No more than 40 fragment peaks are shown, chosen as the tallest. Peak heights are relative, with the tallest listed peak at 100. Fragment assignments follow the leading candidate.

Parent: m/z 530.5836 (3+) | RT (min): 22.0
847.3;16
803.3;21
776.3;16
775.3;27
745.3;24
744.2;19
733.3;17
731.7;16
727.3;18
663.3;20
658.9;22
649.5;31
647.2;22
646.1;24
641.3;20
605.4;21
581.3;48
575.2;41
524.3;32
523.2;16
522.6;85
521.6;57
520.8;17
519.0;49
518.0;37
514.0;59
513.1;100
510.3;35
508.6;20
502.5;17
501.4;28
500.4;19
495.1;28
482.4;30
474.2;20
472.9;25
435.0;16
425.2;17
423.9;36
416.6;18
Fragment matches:
m/z 581.3: b6
m/z 575.2: y5
m/z 518.0: y4
m/z 423.9: y8^2
m/z 510.3: b5
m/z 775.3: y7
m/z 472.9: b9^2
m/z 646.1: y6
m/z 605.4: b12^2
m/z 744.2: b7
m/z 776.3: y7 iso1
Putative IDs: {"HEAATAYAEAGHAYK": "secure, 99%"}
Theoretical neutral mass: 1588.7270 Da | Backbone bonds with an ion: 8 of 14 | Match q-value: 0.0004 | Neutral mass: 1588.729 Da

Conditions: The protease used was trypsin. Fragmentation used: CID. The fragment scans are low resolution (about ±0.5 m/z).